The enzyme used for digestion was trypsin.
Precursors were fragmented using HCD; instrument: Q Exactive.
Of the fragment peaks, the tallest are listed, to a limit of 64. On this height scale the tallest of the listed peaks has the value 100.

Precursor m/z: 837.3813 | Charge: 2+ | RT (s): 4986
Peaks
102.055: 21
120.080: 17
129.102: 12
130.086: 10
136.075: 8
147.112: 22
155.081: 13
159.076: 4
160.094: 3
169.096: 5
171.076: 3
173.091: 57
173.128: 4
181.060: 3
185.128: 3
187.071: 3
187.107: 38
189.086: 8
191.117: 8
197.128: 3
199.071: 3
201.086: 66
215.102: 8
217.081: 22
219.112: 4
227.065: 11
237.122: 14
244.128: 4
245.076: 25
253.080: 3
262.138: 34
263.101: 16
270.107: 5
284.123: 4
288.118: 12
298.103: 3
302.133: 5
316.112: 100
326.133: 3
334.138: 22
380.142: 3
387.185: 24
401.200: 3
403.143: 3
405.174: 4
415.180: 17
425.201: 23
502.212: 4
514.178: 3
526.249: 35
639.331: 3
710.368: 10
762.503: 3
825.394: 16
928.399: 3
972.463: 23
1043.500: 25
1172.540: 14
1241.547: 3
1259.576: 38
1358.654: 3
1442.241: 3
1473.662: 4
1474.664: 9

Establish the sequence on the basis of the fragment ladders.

At charge 2+, a precursor m/z of 837.3813 gives a neutral mass of 1672.748 Da.

y ions, from the C-terminus, starting at water plus a proton (19.018):
y1 147.112: +128.094 = K
y2 262.138: +115.026 = D
y3 425.201: +163.063 = Y
y4 526.249: +101.048 = T
y5 639.331: +113.082 = L/I
y6 710.368: +71.037 = A
y7 825.394: +115.026 = D
y8 972.463: +147.069 = F
y9 1043.500: +71.037 = A
y10 1172.540: +129.040 = E
y11 1259.576: +87.036 = S
y13 1473.662: +214.086 = possibly D + V
Beyond the last y ion, up to the whole peptide (MH+): 200.09 = possibly A + E

The b ions, taken from the N-terminus, build up from a proton (1.007):
b2 201.086: +200.079 = possibly A + E
b3 316.112: +115.026 = D
b4 415.180: +99.068 = V
b5 502.212: +87.032 = S

Partial sequence: [gap 200.079]DVSEAFDALTYDK. Leu and Ile weigh the same, so both are written L.

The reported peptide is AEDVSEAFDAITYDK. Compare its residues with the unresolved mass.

200.079 Da is AE, whose residues add up to 200.080.
Peptide mass: 1672.747 Da (calculated).

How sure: 99%
Peaks accounted for: y1+ (147.112), y2+ (262.138), y3+ (425.201), y4+ (526.249), y5+ (639.331), y6+ (710.368), y7+ (825.394), y8+ (972.463), y9+ (1043.500), y10+ (1172.540), y11+ (1259.576), y13+ (1473.662), b2+ (201.086), b3+ (316.112), b4+ (415.180), b5+ (502.212), y1-H2O+ (129.102), y1-NH3+ (130.086), y2-H2O+ (244.128), b3-H2O+ (298.103), a2+ (173.091), a3+ (288.118), a4+ (387.185), DA-CO internal (159.076), VS-H2O internal (169.096), AI internal (185.128), DA internal (187.071), VS internal (187.107), SE-CO internal (189.086), AF-CO internal (191.117), SE-H2O internal (199.071), DV internal (215.102), SE internal (217.081), AF internal (219.112), ED-H2O internal (227.065), ED internal (245.076), FD internal (263.101), DVS-H2O internal (284.123), DVS internal (302.133), AFD internal (334.138), TYD internal (380.142), DAIT internal (401.200), AFDA internal (405.174), immonium E (102.055), immonium F (120.080), immonium Y (136.075)